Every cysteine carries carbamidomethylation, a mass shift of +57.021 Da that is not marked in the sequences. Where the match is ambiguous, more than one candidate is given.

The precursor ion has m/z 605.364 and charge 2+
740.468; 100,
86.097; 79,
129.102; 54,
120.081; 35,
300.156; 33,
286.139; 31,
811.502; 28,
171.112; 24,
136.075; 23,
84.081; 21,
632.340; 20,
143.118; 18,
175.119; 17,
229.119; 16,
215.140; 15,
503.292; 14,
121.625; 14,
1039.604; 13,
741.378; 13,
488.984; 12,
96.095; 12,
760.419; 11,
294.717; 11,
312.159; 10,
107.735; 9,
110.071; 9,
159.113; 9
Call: VADLAPIILER
Estimated confidence: confident
Elemental formula: C55H96N14O16 | Calculated monoisotopic mass: 1208.7129 Da | Backbone bonds with an ion: 5 of 10 | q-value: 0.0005 | Protein: ubiquitinyl hydrolase 1 (ASPBRDRAFT_157239, A0A1L9UCI2) | Location: 728-738 | Taxon: Aspergillus brasiliensis | Measured neutral mass: 1208.713 Da
Fragment ions: y1+ at 175.119, y6+ at 740.468, y7+ at 811.502, y9+ at 1039.604, b2+ at 171.112, b3+ at 286.139, a2+ at 143.118, int. DL at 229.119, int. ADL at 300.156, imm. L/I at 86.097

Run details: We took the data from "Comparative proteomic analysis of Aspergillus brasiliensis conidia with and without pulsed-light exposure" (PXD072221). The sample comes from Aspergillus brasiliensis CBS 101740. The sample: strain: CBS 101740; material: conidia; treatment: pulsed light; dose: 1.24 J/cm2. Peptides were generated by digestion with trypsin. MS used: Q Exactive HF.